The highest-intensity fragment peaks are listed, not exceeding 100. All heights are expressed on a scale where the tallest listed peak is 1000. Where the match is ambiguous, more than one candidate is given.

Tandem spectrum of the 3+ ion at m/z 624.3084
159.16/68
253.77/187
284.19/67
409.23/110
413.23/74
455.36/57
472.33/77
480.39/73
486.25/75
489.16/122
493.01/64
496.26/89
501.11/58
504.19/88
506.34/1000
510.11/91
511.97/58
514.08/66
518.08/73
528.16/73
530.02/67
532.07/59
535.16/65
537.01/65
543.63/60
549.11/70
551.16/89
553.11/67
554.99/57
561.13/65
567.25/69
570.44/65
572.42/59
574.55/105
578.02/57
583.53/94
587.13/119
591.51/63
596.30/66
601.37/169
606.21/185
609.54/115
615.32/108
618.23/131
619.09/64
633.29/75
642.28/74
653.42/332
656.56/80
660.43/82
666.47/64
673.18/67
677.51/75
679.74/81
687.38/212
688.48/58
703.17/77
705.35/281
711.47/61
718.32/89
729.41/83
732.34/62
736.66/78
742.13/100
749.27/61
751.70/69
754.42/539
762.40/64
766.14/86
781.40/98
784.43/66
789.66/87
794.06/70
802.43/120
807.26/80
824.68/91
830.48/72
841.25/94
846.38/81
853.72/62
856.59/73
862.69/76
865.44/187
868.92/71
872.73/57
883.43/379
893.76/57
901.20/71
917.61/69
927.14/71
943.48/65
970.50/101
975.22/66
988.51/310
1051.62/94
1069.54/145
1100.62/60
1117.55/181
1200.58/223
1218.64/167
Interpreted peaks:
409.23	y3 +AYR
506.34	y4 +P
253.77	y4^2+
653.42	y5 +F
754.42	y6 +T
883.43	y7 +E
1069.54	y8 +W
504.19	b4
705.35	b6 +NS
802.43	b7 +P
988.51	b8 +W
1117.55	b9 +E
1218.64	b10 +T
865.44	y7-H2O
687.38	b6-H2O
784.43	b7-H2O
970.50	b8-H2O
1200.58	b10-H2O
159.16	Imm-W
688.48	b6-H2O M+1
Call: KFDLNSPWETFPAYR (confidence 99%)
Error: -0.9 ppm
Bond coverage: 8 of 14
From protein: NADH dehydrogenase [ubiquinone] iron-sulfur protein 3, mitochondrial (NDUFS3, A0A6J0UAU7)
Residues: 224-238
Species: Pogona vitticeps

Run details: In terms of species, the sample is from Pogona vitticeps. Protease for the digest: trypsin. MS instrument: Orbitrap Fusion Lumos. Fragments were measured at unit resolution, so match them within 0.5 m/z.